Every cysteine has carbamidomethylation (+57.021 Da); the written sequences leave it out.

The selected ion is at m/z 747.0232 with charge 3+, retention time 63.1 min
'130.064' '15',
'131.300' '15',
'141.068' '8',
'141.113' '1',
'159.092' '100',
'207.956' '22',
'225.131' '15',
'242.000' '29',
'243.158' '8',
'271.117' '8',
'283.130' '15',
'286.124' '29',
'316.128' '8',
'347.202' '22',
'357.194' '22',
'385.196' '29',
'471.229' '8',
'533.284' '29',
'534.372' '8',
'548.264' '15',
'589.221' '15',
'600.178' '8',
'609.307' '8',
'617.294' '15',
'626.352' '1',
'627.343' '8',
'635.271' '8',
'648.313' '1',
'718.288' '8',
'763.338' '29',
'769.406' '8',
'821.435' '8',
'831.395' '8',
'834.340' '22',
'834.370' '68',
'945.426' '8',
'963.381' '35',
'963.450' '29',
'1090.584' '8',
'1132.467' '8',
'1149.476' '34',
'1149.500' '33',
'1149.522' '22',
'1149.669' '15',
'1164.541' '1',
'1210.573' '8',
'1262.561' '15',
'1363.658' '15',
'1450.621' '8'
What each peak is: 347.202 = y3; 533.284 = y4; 648.313 = y5; 763.338 = y6; 834.370 = y7; 963.450 = y8; 1149.500 = y9; 1262.561 = y10; 1363.658 = y11; 1450.621 = y12; 626.352 = b6; 1090.584 = b10; 945.426 = y8-H2O; 1132.467 = y9-NH3; 225.131 = b2-NH3; 609.307 = b6-NH3; 286.124 = internal-PMG; 316.128 = internal-WE; 385.196 = internal-PMGV; 548.264 = internal-PMGVY; 159.092 = Imm-W
Candidates:
1) LQPMGVYSTLWEADDWATR, 0.99
Formula: C101H147N25O31S; Theoretical neutral mass: 2238.0416 Da; Precursor error: +2.8 ppm; Explained intensity: 56%

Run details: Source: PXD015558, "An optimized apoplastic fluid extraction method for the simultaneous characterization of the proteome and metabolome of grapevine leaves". Origin (species): Vitis vinifera. The study optimises a vacuum-infiltration-centrifugation method to extract apoplastic fluid from grapevine leaves for simultaneous proteome and metabolome profiling. Two cultivars, Trincadeira and Regent, were sampled from clonal plants. Proteins were fractionated by 1D gel and digested in-gel. Proteins were cut into peptides with trypsin. Instrument = TripleTOF 6600.